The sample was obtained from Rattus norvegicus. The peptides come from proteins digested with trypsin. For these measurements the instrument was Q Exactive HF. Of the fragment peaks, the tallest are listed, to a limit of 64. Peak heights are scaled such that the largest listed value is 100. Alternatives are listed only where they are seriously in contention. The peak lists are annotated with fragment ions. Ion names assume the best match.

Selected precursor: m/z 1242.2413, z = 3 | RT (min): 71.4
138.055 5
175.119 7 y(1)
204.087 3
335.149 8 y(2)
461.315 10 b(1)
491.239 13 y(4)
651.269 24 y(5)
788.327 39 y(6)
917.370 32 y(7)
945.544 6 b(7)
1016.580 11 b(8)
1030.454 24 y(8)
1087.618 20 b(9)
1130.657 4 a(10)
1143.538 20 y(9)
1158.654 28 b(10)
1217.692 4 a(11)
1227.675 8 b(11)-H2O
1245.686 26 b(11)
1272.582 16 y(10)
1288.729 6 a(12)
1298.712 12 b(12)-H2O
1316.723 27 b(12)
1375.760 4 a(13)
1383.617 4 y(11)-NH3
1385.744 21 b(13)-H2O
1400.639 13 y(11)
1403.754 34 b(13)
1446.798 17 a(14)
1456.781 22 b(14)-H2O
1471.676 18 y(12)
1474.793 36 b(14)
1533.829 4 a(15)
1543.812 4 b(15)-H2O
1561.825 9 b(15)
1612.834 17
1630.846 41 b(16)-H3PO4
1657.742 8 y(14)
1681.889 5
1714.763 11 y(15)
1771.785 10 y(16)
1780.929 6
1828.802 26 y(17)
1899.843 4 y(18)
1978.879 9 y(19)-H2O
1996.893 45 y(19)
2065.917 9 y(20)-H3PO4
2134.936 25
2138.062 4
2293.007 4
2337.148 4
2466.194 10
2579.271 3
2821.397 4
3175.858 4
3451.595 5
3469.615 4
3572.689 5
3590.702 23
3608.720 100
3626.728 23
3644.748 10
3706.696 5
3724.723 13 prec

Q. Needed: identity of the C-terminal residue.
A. R = arginine.

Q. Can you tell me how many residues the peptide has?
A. Peptide length = 35 residues.

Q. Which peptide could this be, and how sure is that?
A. [TMTpro]-RPAASSAAAASASASS[Phospho]PAGGGGEAQELLEHC[Carbamidomethyl]GVC[Carbamidomethyl]R
Est. probability: 0.99
Competing matches: none in contention

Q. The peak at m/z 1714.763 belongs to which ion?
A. The m/z 1714.763 peak is y(15), meaning the last 15 residues (GGEAQELLEHCGVCR), charge 1+.

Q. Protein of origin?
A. Transcription intermediary factor 1-beta (Trim28, O08629), residues 37 to 71.